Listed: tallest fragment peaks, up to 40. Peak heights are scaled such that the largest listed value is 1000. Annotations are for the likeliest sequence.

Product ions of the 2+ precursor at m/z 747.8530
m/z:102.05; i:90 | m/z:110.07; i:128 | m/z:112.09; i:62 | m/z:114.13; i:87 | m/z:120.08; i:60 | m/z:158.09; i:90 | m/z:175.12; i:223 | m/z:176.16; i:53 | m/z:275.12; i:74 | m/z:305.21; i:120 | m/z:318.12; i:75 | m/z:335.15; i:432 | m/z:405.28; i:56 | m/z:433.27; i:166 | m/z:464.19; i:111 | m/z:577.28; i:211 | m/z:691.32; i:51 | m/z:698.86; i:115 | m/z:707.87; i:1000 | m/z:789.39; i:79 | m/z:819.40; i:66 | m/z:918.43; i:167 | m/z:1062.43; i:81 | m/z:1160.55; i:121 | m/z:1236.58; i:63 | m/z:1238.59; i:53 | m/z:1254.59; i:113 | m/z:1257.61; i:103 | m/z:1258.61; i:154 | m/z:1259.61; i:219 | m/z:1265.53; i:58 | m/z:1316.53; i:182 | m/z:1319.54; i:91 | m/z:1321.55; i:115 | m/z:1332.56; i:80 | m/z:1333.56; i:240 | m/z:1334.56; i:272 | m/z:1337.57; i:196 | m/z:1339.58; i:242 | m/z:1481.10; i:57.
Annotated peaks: 102.05 imm. E; 112.09 imm. R-NH3; 158.09 y1-NH3+; 175.12 y1+; 305.21 whole tag; 318.12 y2-NH3+; 335.15 y2+; 405.28 a1+; 433.27 b1+; 464.19 y3+; 577.28 y4+; 698.86 precursor-H3PO4++; 789.39 b3+; 819.40 y6+; 918.43 b4+; 1062.43 y7+; 1160.55 b6+
ID: [TMTpro]-QY[Phospho]LELEC[Carbamidomethyl]R
Reliability: confident, 99%
Elemental formula: C55[13C]7H101N14[15N]2O22PS
Monoisotopic mass: 1493.6910 Da
Bonds covered: 7 of 7
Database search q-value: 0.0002
From protein: Serine/threonine-protein kinase TAO1 (TAOK1, Q7L7X3)
Protein positions: 609-616
Protein's organism: Homo sapiens
Precursor neutral mass: 1493.691 Da

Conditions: Sample from Homo sapiens. Experimental condition: strain: SU.86.86; material: pancreatic cancer cells. The proteins were cleaved with trypsin. The instrument in this experiment was Orbitrap Exploris 480; ions were fragmented by HCD.